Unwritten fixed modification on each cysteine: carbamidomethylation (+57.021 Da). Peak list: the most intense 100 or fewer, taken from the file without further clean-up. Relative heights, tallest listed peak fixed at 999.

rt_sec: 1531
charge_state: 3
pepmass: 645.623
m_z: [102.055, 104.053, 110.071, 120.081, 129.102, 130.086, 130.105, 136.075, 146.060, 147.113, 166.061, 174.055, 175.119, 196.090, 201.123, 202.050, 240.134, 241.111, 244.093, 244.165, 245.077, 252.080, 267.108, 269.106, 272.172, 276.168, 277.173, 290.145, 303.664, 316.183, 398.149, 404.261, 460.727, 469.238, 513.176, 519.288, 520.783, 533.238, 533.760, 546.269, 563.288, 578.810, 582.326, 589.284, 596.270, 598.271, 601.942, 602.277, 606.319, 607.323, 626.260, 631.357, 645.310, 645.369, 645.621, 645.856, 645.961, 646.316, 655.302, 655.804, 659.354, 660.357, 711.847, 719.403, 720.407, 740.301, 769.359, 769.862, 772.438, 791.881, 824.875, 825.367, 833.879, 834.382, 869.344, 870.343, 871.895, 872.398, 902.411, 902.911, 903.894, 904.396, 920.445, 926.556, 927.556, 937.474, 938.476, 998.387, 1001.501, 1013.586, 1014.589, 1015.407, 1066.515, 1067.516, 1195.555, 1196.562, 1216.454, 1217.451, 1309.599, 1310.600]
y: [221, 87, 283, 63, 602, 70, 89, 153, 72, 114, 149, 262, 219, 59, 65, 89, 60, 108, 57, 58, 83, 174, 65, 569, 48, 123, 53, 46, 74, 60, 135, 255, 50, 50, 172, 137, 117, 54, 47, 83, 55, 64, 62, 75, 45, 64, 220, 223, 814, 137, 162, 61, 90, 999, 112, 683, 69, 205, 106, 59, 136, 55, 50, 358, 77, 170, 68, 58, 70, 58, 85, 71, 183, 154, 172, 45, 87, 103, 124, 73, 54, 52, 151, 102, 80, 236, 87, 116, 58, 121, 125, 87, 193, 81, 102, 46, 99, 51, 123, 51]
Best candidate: MHEDINEEW(diox)ISDKTR, probability 90%
PTMs: dioxidation on W9
Formula: C80H123N23O31S
Bonds covered: 14 of 14
Protein match: NADH-ubiquinone oxidoreductase 75 kDa subunit, mitochondrial (NDUFS1, P28331)
Protein's organism: Homo sapiens
Residues whose order the peaks leave open: none
Peak identities:
* 102.055 = imm. E
* 104.053 = imm. M
* 110.071 = imm. H
* 175.119 = y1
* 201.123 = internal-IS
* 241.111 = a2
* 244.093 = internal-NE
* 245.077 = internal-ED
* 267.108 = internal-HE
* 269.106 = b2
* 276.168 = y2
* 277.173 = y2 M+1
* 303.664 = y5++
* 398.149 = b3
* 404.261 = y3
* 460.727 = y7-NH3++
* 469.238 = y7++
* 513.176 = b4
* 519.288 = y4
* 533.760 = y8++
* 601.942 = y14+++
* 602.277 = y14+++ M+1
* 606.319 = y5
* 607.323 = y5 M+1
* 626.260 = b5
* 645.621 = prec+++
* 645.961 = prec+++ M+1
* 655.302 = y10++
* 655.804 = y10++ M+1
* 711.847 = y11++
* 719.403 = y6
* 720.407 = y6 M+1
* 740.301 = b6
* 769.359 = y12++
* 769.862 = y12++ M+1
* 824.875 = y13-H2O++
* 833.879 = y13++
* 834.382 = y13++ M+1
* 869.344 = b7
* 870.343 = b7 M+1
* 902.411 = y14++
* 902.911 = y14++ M+1
* 920.445 = y7-NH3
* 937.474 = y7
* 938.476 = y7 M+1
* 998.387 = b8
* 1066.515 = y8
* 1067.516 = y8 M+1
* 1195.555 = y9
* 1196.562 = y9 M+1
* 1216.454 = b9
* 1217.451 = b9 M+1
* 1309.599 = y10
* 1310.600 = y10 M+1

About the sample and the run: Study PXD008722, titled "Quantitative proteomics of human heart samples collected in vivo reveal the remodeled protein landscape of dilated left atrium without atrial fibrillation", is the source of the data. The sample material stems from Homo sapiens. Experimental condition: material: right atrium biopsy; clinical group: mitral valve regurgitation; fraction: 10. Digest: trypsin. MS/MS on Q Exactive, fragmentation by HCD.